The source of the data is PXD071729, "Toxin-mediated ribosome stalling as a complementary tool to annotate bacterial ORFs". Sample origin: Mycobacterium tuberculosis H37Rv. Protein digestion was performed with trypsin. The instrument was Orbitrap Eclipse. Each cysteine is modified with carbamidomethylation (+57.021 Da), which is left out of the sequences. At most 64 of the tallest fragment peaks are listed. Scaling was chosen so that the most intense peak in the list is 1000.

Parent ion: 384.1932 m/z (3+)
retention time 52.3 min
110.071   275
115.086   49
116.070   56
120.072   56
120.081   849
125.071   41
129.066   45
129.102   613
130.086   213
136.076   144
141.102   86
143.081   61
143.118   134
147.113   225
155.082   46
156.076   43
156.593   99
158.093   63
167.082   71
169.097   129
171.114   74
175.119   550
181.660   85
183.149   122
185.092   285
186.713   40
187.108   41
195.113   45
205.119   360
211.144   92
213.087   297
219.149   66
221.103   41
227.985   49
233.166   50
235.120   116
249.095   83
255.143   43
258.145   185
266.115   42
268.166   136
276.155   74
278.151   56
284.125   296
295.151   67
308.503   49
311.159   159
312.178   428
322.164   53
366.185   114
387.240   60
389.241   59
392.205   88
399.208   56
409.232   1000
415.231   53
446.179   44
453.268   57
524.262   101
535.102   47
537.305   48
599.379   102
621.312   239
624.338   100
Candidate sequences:
* DPAVFPDPHR, probability 99%
Modified residues: none | Monoisotopic mass: 1149.5567 Da | Mass error: +0.9 ppm | Matched intensity: 62% | Cleavages seen: 7 of 9 | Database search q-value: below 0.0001 | Protein's organism: Mycobacterium tuberculosis | Measured neutral mass: 1149.558 Da
Peak annotations:
110.071   275 immonium H
115.086   49 ?
116.070   56 ?
120.072   56 ?
120.081   849 immonium F
125.071   41 ?
129.066   45 ?
129.102   613 ?
130.086   213 ?
136.076   144 ?
141.102   86 internal PA-CO
143.081   61 ?
143.118   134 internal AV-CO
147.113   225 ?
155.082   46 ?
156.076   43 ?
156.593   99 y(2)++
158.093   63 y(1)-NH3
167.082   71 ?
169.097   129 internal PA
171.114   74 internal AV
175.119   550 y(1)
181.660   85 ?
183.149   122 ?
185.092   285 a(2)
186.713   40 ?
187.108   41 ?
195.113   45 ?
205.119   360 y(3)++
211.144   92 ?
213.087   297 b(2)
219.149   66 ?
221.103   41 ?
227.985   49 ?
233.166   50 ?
235.120   116 internal PH
249.095   83 ?
255.143   43 ?
258.145   185 ?
266.115   42 b(3)-H2O
268.166   136 internal PAV
276.155   74 ?
278.151   56 ?
284.125   296 b(3)
295.151   67 y(2)-NH3
308.503   49 ?
311.159   159 y(5)++
312.178   428 y(2)
322.164   53 ?
366.185   114 ?
387.240   60 ?
389.241   59 ?
392.205   88 y(3)-NH3
399.208   56 ?
409.232   1000 y(3)
415.231   53 ?
446.179   44 ?
453.268   57 ?
524.262   101 y(4)
535.102   47 ?
537.305   48 ?
599.379   102 ?
621.312   239 y(5)
624.338   100 ?